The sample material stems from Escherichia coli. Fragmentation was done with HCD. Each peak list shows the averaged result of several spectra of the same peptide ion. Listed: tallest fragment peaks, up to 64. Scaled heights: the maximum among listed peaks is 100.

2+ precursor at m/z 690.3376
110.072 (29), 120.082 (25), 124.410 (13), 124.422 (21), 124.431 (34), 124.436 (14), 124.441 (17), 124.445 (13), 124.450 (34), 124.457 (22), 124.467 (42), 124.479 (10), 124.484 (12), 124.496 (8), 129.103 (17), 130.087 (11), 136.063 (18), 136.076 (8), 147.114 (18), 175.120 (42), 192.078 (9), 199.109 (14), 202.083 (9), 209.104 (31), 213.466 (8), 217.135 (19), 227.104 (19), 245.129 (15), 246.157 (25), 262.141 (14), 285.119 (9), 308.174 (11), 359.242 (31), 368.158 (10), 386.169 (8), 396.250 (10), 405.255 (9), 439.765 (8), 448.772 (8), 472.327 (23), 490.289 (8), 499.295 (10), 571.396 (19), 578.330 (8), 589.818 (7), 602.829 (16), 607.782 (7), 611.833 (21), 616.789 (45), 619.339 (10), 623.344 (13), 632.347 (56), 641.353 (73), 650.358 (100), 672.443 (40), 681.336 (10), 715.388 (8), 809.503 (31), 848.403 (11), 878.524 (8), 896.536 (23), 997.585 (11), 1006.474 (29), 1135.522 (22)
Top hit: SGGT(ph)TSHTVILAR
Match confidence: likely, 75%
Other possibilities: S(ph)GGTTSHTVILAR (unlikely, 20%)
The doubt is over which residue is modified.
Taxon: Escherichia coli
Ions assigned, assuming the first: y1 175.120; y2 246.157; y3 359.242; y4 472.327; y5 571.396; y6 672.443; y7 809.503; y7++ 405.255; y8 896.536; y8++ 448.772; y9 997.585; y9++ 499.295; b3 202.083; y7-H2O++ 396.250; y8-H2O 878.524; y8-H2O++ 439.765; y9-H2O++ 490.289; b4-H3PO4 285.119; b5-H3PO4 386.169; prec-H3PO4++ 641.353; prec-H2O++ 681.336; imm. H 110.072